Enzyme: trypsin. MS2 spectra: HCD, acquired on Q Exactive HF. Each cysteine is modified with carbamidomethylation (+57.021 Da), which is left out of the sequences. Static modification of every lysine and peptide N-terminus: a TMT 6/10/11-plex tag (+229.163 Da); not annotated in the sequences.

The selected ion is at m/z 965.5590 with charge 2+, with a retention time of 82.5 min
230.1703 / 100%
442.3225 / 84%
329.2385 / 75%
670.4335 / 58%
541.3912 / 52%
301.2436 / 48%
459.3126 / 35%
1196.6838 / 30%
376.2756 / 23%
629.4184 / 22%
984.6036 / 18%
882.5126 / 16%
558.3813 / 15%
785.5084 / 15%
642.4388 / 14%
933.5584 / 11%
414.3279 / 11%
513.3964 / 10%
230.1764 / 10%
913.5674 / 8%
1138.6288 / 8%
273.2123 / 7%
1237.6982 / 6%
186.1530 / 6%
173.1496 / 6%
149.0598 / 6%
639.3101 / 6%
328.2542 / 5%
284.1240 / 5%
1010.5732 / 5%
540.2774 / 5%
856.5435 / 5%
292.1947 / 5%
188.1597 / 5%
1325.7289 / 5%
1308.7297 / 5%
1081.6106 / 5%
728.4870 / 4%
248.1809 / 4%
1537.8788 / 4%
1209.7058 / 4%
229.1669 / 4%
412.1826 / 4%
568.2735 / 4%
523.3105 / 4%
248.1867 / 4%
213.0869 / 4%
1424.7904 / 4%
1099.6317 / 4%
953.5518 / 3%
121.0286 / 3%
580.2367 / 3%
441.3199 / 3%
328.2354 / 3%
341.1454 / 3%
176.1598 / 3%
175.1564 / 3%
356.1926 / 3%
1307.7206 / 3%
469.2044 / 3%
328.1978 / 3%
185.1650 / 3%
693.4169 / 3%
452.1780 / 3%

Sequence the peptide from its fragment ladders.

The 2+ precursor ion, m/z 965.5590, has neutral mass 1929.103 Da.

We read the y series from the C-terminus, starting from water plus a proton (19.018):
y1 376.2756: +357.2578 = K(+229.16)
y2 523.3105: +147.0349 = M(+15.99)
y4 693.4169: +170.1064 = possibly A + V, or G + L/I (order not shown)
MH+ minus the last y ion: 1236.69 = a gap (residues unknown)

b series, read from the N-terminus, starting from a proton (1.007):
b1 329.2385: +328.2312 = V with the terminal +229.16
b2 442.3225: +113.0840 = L/I
b3 541.3912: +99.0687 = V
b4 670.4335: +129.0423 = E
b6 882.5126: +212.0791 = possibly D + P (order not shown)
b7 953.5518: +71.0392 = A
b8 1010.5732: +57.0214 = G
b9 1081.6106: +71.0374 = A
b10 1138.6288: +57.0182 = G
b11 1237.6982: +99.0694 = V
b12 1308.7297: +71.0315 = A
(MH+ - H2O) less the final b ion: 603.37 = a gap (residues unknown)

Given the precursor mass, the b ion at 1308.7297 and the y ion at 523.3105 break bonds that are 99.08 apart: V

So far the sequence reads VLVE(212.0791 Da)AGAGVAVM[Oxidation]K, with masses in place of the unread parts. Mass does not tell L from I, so L stands for either.

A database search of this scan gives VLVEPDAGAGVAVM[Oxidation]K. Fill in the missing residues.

212.0791: PD, 212.080 by calculation
Total: 1929.101 Da calculated, 1929.103 Da from the precursor.

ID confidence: near certain, 99%
Peak labels: 213.0869 is PD internal; 230.1703 is cleaved tag; 284.1240 is PDA internal; 301.2436 is a1; 329.2385 is b1; 341.1454 is PDAG internal; 376.2756 is y1; 412.1826 is PDAGA internal; 414.3279 is a2; 442.3225 is b2; 459.3126 is y2-CH4SO; 469.2044 is PDAGAG internal; 513.3964 is a3; 523.3105 is y2; 541.3912 is b3; 558.3813 is y3-CH4SO; 629.4184 is y4-CH4SO; 642.4388 is a4; 670.4335 is b4; 693.4169 is y4; 728.4870 is y5-CH4SO; 785.5084 is y6-CH4SO; 856.5435 is y7-CH4SO; 882.5126 is b6; 913.5674 is y8-CH4SO; 933.5584 is precursor-CH4SO++; 953.5518 is b7; 984.6036 is y9-CH4SO; 1010.5732 is b8; 1081.6106 is b9; 1099.6317 is y10-CH4SO; 1138.6288 is b10; 1196.6838 is y11-CH4SO; 1209.7058 is a11; 1237.6982 is b11; 1308.7297 is b12; 1325.7289 is y12-CH4SO; 1424.7904 is y13-CH4SO; 1537.8788 is y14-CH4SO